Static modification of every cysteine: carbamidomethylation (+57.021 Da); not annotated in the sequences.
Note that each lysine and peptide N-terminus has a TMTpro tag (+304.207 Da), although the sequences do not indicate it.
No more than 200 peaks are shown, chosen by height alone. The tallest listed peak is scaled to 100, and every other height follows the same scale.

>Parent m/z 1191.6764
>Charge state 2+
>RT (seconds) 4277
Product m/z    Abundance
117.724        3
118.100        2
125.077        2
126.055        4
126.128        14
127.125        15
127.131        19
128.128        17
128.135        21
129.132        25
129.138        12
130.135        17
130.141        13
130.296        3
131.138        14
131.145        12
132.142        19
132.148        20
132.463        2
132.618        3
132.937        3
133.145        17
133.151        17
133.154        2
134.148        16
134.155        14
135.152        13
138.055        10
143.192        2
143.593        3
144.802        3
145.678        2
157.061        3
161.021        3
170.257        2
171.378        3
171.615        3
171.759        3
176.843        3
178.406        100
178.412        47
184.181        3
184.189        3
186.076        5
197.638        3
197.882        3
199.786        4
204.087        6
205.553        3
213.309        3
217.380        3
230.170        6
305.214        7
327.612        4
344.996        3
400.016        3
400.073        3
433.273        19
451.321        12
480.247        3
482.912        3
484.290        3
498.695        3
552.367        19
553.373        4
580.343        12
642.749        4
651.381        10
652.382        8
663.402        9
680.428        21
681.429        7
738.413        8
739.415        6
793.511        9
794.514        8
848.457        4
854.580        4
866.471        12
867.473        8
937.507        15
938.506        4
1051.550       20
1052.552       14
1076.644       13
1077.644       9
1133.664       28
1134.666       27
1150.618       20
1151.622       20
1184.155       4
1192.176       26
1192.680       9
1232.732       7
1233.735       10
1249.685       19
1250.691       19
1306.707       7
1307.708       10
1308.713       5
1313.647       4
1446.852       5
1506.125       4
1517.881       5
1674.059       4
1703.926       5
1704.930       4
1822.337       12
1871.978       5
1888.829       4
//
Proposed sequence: QFASQANVVGPWIQTK
Chance of being right: 99%
Chemical formula: C97[13C]14H174N24[15N]4O29
Calculated monoisotopic mass: 2381.3353 Da
Mass error: +1.3 ppm
Share of listed intensity explained: 66%
Cleavages seen: 14 of 15
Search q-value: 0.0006
Protein match: Alpha-actinin-4 (ACTN4, O43707)
Position in protein: 653-668
Measured neutral mass: 2381.338 Da
Order taken from the database: P11-W12
Fragment ions: 126.128 reporter, 127.125 reporter, 127.131 reporter, 128.128 reporter, 128.135 reporter, 129.132 reporter, 129.138 reporter, 130.135 reporter, 130.141 reporter, 131.138 reporter, 131.145 reporter, 132.142 reporter, 132.148 reporter, 133.145 reporter, 133.151 reporter, 133.154 reporter, 134.148 reporter, 134.155 reporter, 135.152 reporter, 305.214 whole tag, 433.273 b(1), 451.321 y(1), 552.367 y(2), 553.373 y(2) iso1, 580.343 b(2), 651.381 b(3), 652.382 b(3) iso1, 663.402 y(3)-17, 680.428 y(3), 681.429 y(3) iso1, 738.413 b(4), 739.415 b(4) iso1, 793.511 y(4), 794.514 y(4) iso1, 848.457 b(5)-18, 866.471 b(5), 867.473 b(5) iso1, 937.507 b(6), 938.506 b(6) iso1, 1051.550 b(7), 1052.552 b(7) iso1, 1076.644 y(6), 1077.644 y(6) iso1, 1133.664 y(7), 1134.666 y(7) iso1, 1150.618 b(8), 1151.622 b(8) iso1, 1232.732 y(8), 1233.735 y(8) iso1, 1249.685 b(9), 1250.691 b(9) iso1, 1306.707 b(10), 1307.708 b(10) iso1, 1308.713 b(10) iso2

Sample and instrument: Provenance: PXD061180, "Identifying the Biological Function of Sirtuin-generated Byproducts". The material is from Homo sapiens. Conditions of this sample: strain: HCT116; material: cell lysate; extract: soluble fraction after 48-58 °C heat gradient; multiplexed treatments: water control, O-acetyl-ADP-ribose, ADP-ribose, nicotinamide, NAD, AMP (1 mM each). Protease: trypsin. Fragmentation by HCD; spectra measured on Orbitrap Fusion Lumos.